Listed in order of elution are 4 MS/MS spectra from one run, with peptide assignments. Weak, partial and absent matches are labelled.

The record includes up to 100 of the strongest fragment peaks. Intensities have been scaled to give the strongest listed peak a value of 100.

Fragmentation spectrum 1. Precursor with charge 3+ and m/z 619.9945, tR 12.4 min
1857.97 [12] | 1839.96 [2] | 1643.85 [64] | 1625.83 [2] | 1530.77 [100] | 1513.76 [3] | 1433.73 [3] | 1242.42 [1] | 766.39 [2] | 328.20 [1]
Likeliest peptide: TIIPSQAGWNKGDSQKK (60%)
Measured neutral mass: 1856.962 Da
Marked peaks: 1433.73: y13 | 1513.76: y14-NH3 | 1530.77: y14 | 1625.83: y15-H2O | 1643.85: y15

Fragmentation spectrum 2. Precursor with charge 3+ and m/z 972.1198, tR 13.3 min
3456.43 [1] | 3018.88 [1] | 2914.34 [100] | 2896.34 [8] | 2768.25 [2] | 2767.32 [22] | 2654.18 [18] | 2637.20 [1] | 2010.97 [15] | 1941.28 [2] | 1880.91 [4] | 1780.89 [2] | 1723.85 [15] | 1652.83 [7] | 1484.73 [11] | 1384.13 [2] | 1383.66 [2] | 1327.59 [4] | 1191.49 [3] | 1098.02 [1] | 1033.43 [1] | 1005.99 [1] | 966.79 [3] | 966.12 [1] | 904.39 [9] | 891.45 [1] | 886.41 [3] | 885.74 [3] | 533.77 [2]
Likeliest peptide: [Acetyl]-QNVKEKPAESTETPAAGTEPSTDDGAIE (35%)
Measured neutral mass: 2913.338 Da
Marked peaks: 533.77: b9++ | 904.39: y9 | 966.12: parent-H2O+++ | 1005.99: b19++ | 1033.43: y10 | 1098.02: b21++ | 1191.49: y12 | 1327.59: b26++ | 1383.66: b12 | 1384.13: b27++ | 1484.73: b13 | 1652.83: b15 | 1723.85: b16 | 1780.89: b17 | 2010.97: b19 | 2637.20: b26-NH3 | 2654.18: b26 | 2767.32: b27 | 2914.34: parent

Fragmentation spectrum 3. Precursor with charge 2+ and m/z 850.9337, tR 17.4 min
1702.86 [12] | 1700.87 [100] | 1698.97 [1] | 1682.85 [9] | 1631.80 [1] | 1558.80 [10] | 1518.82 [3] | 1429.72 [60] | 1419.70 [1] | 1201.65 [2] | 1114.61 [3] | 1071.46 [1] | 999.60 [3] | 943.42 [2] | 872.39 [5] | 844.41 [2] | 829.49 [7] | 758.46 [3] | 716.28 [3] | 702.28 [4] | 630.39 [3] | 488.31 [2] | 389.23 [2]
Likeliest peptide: AAEPMSDGIAQAAVLTR (90%)
Monoisotopic mass: 1699.8563 Da; Mass error: -2.0 ppm; Measured neutral mass: 1699.853 Da; Termini: one end was not made by the enzyme; Order not shown by the fragments: E3-M5, G8-I9, A12-R17
Marked peaks: 630.39: y6 | 702.28: b7 | 758.46: y7 | 829.49: y8 | 872.39: b9 | 943.42: b10 | 999.60: y10 | 1071.46: b11 | 1114.61: y11 | 1201.65: y12 | 1558.80: y15 | 1700.87: parent

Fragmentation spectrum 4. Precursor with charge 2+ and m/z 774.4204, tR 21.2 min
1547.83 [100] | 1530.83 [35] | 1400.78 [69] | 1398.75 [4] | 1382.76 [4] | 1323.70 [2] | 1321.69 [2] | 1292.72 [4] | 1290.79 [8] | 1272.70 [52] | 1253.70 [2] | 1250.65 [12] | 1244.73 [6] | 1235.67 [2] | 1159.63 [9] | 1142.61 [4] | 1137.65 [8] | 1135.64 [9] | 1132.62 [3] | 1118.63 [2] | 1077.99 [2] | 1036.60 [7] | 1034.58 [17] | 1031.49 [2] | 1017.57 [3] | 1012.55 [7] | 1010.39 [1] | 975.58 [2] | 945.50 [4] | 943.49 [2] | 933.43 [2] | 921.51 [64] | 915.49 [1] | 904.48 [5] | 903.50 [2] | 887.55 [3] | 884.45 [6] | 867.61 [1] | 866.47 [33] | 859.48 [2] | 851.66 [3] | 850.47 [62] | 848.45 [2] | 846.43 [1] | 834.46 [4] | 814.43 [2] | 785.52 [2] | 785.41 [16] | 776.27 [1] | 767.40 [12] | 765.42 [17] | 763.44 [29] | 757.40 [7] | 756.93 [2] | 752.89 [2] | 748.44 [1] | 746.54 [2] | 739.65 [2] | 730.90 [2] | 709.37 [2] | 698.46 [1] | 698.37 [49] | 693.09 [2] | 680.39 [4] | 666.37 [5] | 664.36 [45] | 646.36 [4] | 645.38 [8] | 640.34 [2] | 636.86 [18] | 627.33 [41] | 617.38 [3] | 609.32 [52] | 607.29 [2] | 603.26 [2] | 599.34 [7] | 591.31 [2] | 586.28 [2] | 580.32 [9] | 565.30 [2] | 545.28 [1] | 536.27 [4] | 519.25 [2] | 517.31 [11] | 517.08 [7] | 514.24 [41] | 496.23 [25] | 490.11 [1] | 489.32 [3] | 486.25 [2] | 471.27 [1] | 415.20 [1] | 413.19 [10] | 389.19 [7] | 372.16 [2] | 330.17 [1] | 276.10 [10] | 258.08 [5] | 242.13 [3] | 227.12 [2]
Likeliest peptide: [Acetyl]-LAADTLASVKFIQE (75%)
Measured neutral mass: 1546.826 Da
Marked peaks: 496.23: b5-H2O | 514.24: b5 | 519.25: y4-NH3 | 536.27: y4 | 580.32: b11++ | 599.34: a6 | 609.32: b6-H2O | 627.33: b6 | 636.86: b12++ | 646.36: y5-H2O | 664.36: y5 | 698.37: b7 | 757.40: a8 | 763.44: y6 | 765.42: parent-H2O++ | 767.40: b8-H2O | 785.41: b8 | 850.47: y7 | 866.47: b9-H2O | 903.50: y8-H2O | 904.48: y8-NH3 | 921.51: y8 | 1012.55: b10 | 1017.57: y9-NH3 | 1034.58: y9 | 1118.63: y10-NH3 | 1135.64: y10 | 1142.61: b11-NH3 | 1159.63: b11 | 1244.73: a12 | 1250.65: y11 | 1272.70: b12 | 1321.69: y12 | 1382.76: b13-H2O | 1400.78: b13 | 1547.83: parent

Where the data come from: Species sampled: Caenorhabditis elegans. The study tests whether the C. elegans METTL13 ortholog METL-13 methylates elongation factor EEF-1A at the N-terminal G2 and at K55, as the human enzyme does. EEF-1A was enriched from wild-type and metl-13(tm6870) mutant worm extracts, and its methylation was measured by LC-MS/MS. Mixed-stage worm extracts; EEF-1A enriched on strong cation exchange spin columns, gel band (~50 kDa) excised, in-gel chymotrypsin or Glu-C digestion, C18 desalting; nanoLC-MS/MS on Q Exactive or timsTOF Pro. For digestion, Glu-C was used.